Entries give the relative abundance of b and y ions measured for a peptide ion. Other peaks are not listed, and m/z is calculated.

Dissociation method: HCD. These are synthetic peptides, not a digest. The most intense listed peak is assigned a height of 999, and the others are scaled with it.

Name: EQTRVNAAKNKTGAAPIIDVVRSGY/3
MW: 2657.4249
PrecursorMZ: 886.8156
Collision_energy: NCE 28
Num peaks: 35
182.081 24 y1
398.203 12 y7^2
482.236 24 y4
556.794 72 b10^2
559.814 60 y10^2
581.304 24 y5
614.326 12 b5
620.841 325 b11^2
671.365 205 b12^2
680.373 120 y6
699.876 72 b13^2
728.369 36 b6
735.395 241 b14^2
770.913 999 b15^2
773.933 72 y15^2
795.400 72 y7
799.406 36 b7
819.440 36 b16^2
830.954 48 y16^2
870.443 108 b8
875.982 72 b17^2
895.002 12 y17^2
908.484 96 y8
932.524 36 b18^2
990.037 60 b19^2
998.538 120 b9
1021.568 36 y9
1112.581 36 b10
1118.620 638 y10
1189.658 120 y11
1260.695 48 y12
1317.716 156 y13
1418.764 156 y14
1540.819 12 b15
1546.859 12 y15

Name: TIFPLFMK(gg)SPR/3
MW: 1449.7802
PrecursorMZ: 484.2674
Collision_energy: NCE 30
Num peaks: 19
175.119 60 y1
215.139 480 b2
272.172 160 y2
301.174 30 y4^2
359.204 410 y3
362.207 60 b3
366.695 90 y5^2
440.229 70 y6^2
459.260 60 b4
496.771 80 y7^2
545.297 999 y8^2
572.344 50 b5
590.315 60 b9^2
601.342 450 y4
618.832 819 y9^2
732.382 629 y5
879.451 949 y6
992.535 529 y7
1089.587 120 y8

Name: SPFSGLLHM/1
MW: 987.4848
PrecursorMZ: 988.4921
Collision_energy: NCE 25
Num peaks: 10
287.117 589 y2
400.201 380 y3
476.214 80 b5
570.307 140 y5
589.298 490 b6
657.339 440 y6
702.382 859 b7
804.407 350 y7
839.441 999 b8
901.460 100 y8

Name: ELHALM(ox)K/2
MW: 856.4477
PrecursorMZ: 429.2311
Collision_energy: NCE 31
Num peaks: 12
147.113 480 y1
243.134 40 b2
294.148 170 y2
308.168 999 y5^2
364.710 220 y6^2
380.193 190 b3
407.232 220 y3
451.230 170 b4
478.269 410 y4
564.314 110 b5
615.328 430 y5
711.349 40 b6

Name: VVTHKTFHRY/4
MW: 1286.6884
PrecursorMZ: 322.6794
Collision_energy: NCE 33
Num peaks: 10
238.124 110 y3^2
330.175 340 y7^3
338.182 290 y2
426.230 170 y6^2
475.241 519 y3
494.759 210 y7^2
545.283 90 y8^2
622.310 290 y4
723.357 999 y5
851.452 859 y6

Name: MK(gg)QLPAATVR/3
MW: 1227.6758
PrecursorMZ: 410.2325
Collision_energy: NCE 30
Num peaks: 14
175.119 370 y1
251.626 20 b3^2
274.187 70 y2
307.685 360 y6^2
374.186 120 b2
375.235 240 y3
428.256 70 y8^2
446.272 809 y4
502.244 390 b3
517.309 889 y5
614.362 999 y6
615.328 450 b4
727.446 30 y7
783.418 40 b6

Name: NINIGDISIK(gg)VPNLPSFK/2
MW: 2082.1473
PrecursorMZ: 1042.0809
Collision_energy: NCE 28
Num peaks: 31
228.134 240 b2
294.181 20 y2
342.177 280 b3
381.213 20 y3
455.261 140 b4
478.266 340 y4
512.283 30 b5
591.350 60 y5
627.310 120 b6
728.930 30 y12^2
740.394 140 b7
802.446 999 y7
803.452 180 b14^2
814.954 40 y14^2
827.426 90 b8
871.496 80 y15^2
901.514 250 y8
928.517 170 y16^2
940.510 50 b9
985.060 80 y17^2
1143.652 270 y9
1182.648 70 b10
1256.736 110 y10
1281.716 160 b11
1343.768 380 y11
1378.769 20 b12
1456.852 130 y12
1571.879 70 y13
1605.896 60 b14
1628.901 290 y14
1741.985 30 y15